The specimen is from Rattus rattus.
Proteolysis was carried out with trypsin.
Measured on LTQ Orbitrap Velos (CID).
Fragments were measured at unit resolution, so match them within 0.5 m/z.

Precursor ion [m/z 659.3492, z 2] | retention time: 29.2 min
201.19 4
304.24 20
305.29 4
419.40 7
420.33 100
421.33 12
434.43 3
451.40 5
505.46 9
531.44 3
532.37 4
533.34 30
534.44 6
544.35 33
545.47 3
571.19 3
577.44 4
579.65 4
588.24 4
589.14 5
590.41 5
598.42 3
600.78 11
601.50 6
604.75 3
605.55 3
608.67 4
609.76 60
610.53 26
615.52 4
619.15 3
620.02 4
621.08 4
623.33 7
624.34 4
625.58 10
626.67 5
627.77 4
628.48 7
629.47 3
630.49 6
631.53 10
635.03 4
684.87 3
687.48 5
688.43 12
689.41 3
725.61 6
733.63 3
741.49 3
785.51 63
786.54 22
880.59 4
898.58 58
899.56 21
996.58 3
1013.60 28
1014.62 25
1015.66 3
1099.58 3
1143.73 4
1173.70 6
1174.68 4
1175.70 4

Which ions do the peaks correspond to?
ion	m/z
y2 +ER	304.24
y5 +PTE	631.53
y6 +G	688.43
y7 +P	785.51
y8 +L	898.58
b1 +[iTRAQ8plex]-D	420.33
b2 +L	533.34
b3 +P	630.49
b4 +G	687.48
b8	1143.73
y8-H2O	880.59
b7-H2O	996.58
a2	505.46
b1 iso1	421.33
y6 iso1	689.41
y7 iso1	786.54
y8 iso1	899.56

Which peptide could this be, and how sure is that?
* [iTRAQ8plex]-DLPGPTEER	99%

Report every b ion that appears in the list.
b1, b2, b3, b4 and b8.

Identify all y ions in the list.
y2, y5, y6, y7 and y8.

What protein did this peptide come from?
Calcineurin-binding protein cabin-1 (Cabin1, O88480, Rattus norvegicus), residues 1425 to 1433.

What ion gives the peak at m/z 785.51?
m/z 785.51 = y7; the last 7 residues (PGPTEER), charge 1+.